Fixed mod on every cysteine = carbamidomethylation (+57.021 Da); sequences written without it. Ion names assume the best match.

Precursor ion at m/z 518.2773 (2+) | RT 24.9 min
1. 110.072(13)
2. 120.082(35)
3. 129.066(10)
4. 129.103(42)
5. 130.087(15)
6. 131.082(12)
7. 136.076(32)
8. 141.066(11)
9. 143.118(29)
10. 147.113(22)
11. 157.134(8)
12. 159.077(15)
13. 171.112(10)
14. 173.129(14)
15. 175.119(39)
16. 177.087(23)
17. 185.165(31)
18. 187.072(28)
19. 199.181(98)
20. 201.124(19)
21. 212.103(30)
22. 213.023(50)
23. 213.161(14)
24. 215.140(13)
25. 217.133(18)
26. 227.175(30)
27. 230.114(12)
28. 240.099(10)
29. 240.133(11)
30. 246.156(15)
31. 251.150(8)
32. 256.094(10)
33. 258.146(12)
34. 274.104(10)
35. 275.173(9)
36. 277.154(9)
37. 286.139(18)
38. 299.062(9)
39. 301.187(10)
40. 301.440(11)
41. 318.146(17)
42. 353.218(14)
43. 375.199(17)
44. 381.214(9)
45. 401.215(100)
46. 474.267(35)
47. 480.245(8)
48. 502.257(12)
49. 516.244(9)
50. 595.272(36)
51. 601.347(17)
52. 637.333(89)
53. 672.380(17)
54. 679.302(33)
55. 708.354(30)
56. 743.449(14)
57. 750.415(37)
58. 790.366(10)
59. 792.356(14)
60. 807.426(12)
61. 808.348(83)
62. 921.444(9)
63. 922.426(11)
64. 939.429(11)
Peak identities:
  175.119 y1 +R
  246.156 y2 +A
  375.199 y3 +E
  474.267 y4 +V
  637.333 y5 +Y
  750.415 y6 +I
  187.072 b2 +EG
  286.139 b3 +V
  381.214 b4-H2O
  159.077 a2
  258.146 a3
  136.076 imm Y
Top hit: EGVIYVEAR
Est. probability: 99%
Modifications: none
Elemental formula: C46H74N12O15
Error: +0.4 ppm
Intensity explained: 24%
Backbone bonds with an ion: 7 of 8
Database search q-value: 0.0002
From protein: Adenosine deaminase (ada, Q6DG22)
Taxon: Danio rerio
Precursor neutral mass: 1034.540 Da

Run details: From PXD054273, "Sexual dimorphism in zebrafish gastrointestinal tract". The sample originates from Danio rerio. Experimental condition: material: gastrointestinal tract. Enzymatic digestion was performed using trypsin. Instrument used: Q Exactive HF. Fragmentation used: HCD.